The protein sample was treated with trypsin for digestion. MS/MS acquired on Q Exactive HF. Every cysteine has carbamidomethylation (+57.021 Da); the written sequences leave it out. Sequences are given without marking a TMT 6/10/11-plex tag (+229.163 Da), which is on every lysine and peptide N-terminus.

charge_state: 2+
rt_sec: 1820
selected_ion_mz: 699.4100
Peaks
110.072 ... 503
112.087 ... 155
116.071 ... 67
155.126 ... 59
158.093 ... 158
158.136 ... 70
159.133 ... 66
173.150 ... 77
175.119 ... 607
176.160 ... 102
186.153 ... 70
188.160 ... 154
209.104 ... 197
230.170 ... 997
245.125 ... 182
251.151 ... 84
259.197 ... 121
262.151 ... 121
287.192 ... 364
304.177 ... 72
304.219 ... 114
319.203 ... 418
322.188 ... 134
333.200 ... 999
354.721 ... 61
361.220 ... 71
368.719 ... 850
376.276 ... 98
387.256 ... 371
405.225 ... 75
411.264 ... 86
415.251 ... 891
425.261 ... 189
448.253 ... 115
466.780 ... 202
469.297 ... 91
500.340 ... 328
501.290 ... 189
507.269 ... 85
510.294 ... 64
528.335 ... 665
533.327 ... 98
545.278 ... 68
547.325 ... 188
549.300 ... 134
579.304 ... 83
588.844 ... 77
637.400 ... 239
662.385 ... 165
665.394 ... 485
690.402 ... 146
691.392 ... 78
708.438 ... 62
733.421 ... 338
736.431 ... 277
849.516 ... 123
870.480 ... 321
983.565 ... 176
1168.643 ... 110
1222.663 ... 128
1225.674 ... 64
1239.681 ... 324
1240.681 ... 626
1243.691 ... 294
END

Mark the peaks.
m/z 175.119: y1
m/z 262.151: y2
m/z 361.220: y3
m/z 448.253: y4
m/z 549.300: y5
m/z 662.385: y6
m/z 733.421: y7
m/z 870.480: y8
m/z 983.565: y9
m/z 287.192: b1
m/z 415.251: b2
m/z 528.335: b3
m/z 665.394: b4
m/z 736.431: b5
m/z 368.719: b5^2+
m/z 849.516: b6
m/z 425.261: b6^2+
m/z 158.093: y1-17
m/z 245.125: y2-17
m/z 466.780: b7-18^2+
m/z 510.294: b8-18^2+
m/z 259.197: a1
m/z 387.256: a2
m/z 500.340: a3
m/z 637.400: a4
m/z 708.438: a5
m/z 690.402: p-18^2+
m/z 209.104: internal HA
m/z 251.151: internal LH
m/z 322.188: internal LHA
m/z 110.072: immonium H
m/z 112.087: immonium R-17
m/z 230.170: intact tag

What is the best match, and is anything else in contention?
GQLHALTSVSR (0.99)

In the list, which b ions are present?
b1, b2, b3, b4, b5 and b6.

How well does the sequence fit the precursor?
From the calculated m/z, 699.4068, an error of +4.6 ppm follows.

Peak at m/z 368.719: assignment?
m/z 368.719 is assigned as b5^2+, that is, the first 5 residues (GQLHA), charge 2+.